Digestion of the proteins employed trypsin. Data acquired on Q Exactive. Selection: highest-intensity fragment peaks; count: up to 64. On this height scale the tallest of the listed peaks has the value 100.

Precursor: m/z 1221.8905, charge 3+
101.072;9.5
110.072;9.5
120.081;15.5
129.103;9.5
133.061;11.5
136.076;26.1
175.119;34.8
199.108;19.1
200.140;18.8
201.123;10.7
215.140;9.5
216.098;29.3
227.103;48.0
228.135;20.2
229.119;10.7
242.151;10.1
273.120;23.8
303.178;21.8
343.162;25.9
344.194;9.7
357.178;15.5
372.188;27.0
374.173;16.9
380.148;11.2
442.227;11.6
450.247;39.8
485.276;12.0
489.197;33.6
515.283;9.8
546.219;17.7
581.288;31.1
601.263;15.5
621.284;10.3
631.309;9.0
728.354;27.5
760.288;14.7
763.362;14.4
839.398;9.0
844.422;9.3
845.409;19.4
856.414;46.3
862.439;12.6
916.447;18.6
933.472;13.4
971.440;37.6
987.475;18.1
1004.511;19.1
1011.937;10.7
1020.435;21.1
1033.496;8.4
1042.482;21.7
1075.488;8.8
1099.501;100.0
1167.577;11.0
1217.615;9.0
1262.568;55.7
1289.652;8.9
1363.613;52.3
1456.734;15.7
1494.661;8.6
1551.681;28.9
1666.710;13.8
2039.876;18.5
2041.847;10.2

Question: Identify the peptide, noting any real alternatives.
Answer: NTGVLYDVAAYTDLQPEFDGMTYGADQFMFQR
Match confidence: 0.99

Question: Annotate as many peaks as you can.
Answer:
1099.50 y9
1262.57 y10
1363.61 y11
227.10 PE internal
856.41 y6
450.25 y3
971.44 y7
175.12 y1
489.20 PEFD internal
581.29 y4
216.10 b2
1551.68 y13
728.35 y5
372.19 b4
136.08 Y immonium
273.12 b3
303.18 y2
1042.48 y8
1020.44 y17++
845.41 b8-NH3
199.11 PE-CO internal
1004.51 b10
916.45 b9-NH3
2039.88 y17
987.48 b10-NH3
546.22 PEFDG internal
374.17 PEF internal
120.08 F immonium
357.18 DLQ internal
763.36 b7
1666.71 y14
933.47 b9
862.44 b8
485.28 b5
380.15 YTD internal
1167.58 b11
229.12 DL internal
1011.94 y17-NH3++
201.12 DL-CO internal
242.15 LQ internal
344.19 a4
101.07 Q immonium
844.42 b8-H2O
631.31 b6-NH3
839.40 y6-NH3
1494.66 y12

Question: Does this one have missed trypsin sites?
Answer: None present.

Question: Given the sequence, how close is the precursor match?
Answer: We calculate m/z 1221.8851, so the error is +4.4 ppm.

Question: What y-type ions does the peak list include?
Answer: y1, y2, y3, y4, y5, y6, y7, y8, y9, y10, y11, y12, y13, y14 and y17.